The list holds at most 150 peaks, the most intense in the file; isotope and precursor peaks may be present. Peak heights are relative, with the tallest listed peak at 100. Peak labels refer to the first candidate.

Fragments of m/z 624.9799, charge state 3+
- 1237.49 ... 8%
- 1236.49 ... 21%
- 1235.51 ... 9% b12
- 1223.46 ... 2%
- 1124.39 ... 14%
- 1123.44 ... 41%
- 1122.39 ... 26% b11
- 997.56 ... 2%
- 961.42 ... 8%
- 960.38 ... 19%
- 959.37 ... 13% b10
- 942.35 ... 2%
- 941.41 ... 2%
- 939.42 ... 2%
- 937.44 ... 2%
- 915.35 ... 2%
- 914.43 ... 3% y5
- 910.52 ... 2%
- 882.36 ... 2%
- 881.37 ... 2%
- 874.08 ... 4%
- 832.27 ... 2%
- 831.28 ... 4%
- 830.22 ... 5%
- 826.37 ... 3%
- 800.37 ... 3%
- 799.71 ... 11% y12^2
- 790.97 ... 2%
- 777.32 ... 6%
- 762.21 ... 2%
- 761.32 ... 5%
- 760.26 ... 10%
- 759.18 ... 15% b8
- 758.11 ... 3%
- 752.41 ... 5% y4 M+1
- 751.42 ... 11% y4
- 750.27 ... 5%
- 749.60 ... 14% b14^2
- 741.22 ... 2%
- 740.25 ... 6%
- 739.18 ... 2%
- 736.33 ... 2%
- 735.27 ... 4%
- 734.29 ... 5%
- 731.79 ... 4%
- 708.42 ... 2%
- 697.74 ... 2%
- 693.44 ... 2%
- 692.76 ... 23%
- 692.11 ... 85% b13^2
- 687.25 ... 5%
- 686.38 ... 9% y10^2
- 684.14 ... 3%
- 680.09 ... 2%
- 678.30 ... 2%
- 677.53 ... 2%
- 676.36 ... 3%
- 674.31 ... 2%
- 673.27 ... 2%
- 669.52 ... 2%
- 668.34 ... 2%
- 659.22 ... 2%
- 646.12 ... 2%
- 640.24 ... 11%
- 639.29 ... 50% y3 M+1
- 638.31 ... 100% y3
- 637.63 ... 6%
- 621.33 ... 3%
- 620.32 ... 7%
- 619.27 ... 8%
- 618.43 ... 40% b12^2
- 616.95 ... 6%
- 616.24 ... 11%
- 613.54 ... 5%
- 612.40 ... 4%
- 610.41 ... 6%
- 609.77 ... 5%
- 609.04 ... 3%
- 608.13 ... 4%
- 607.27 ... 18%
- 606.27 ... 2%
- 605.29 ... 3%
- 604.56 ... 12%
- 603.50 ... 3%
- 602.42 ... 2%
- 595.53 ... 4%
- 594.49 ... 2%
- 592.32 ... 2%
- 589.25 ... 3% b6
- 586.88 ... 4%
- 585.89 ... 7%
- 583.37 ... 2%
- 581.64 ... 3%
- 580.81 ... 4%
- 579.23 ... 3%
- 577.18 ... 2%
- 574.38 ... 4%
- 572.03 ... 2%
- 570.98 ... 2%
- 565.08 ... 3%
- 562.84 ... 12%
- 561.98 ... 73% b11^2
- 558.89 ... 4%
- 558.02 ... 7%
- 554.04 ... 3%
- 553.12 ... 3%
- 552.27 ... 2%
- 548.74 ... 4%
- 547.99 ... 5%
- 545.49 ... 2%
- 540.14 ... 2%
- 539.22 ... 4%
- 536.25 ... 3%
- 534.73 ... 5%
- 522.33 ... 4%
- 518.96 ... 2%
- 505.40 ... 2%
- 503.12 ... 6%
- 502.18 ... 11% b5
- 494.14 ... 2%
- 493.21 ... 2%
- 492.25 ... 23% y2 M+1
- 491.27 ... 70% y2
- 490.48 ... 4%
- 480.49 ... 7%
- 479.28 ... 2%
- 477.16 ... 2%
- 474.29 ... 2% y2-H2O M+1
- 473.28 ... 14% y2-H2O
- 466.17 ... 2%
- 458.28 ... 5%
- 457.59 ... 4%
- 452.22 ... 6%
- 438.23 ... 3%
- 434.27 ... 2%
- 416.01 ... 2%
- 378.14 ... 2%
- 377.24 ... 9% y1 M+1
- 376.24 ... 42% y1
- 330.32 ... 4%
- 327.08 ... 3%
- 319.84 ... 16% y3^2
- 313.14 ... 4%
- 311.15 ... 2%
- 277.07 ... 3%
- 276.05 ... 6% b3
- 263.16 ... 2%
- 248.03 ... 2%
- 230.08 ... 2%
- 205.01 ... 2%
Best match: M(+15.99)GAPESGLAEYLFDK(+229.16) (prob. 98%)
Formula: C81[13C]4H130N17[15N]O27S | Monoisotopic mass: 1871.9178 Da | Backbone bonds with an ion: 9 of 14 | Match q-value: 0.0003 | Species: Homo sapiens | Measured neutral mass: 1871.918 Da | Order taken from the database: M1-A3, P4-E5, G7-L8, A9-E10

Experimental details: Derived from Homo sapiens. Peptides were generated by digestion with trypsin. The measurements used Orbitrap Fusion as the mass spectrometer and CID for fragmentation. Fragment tolerance: 0.5 m/z.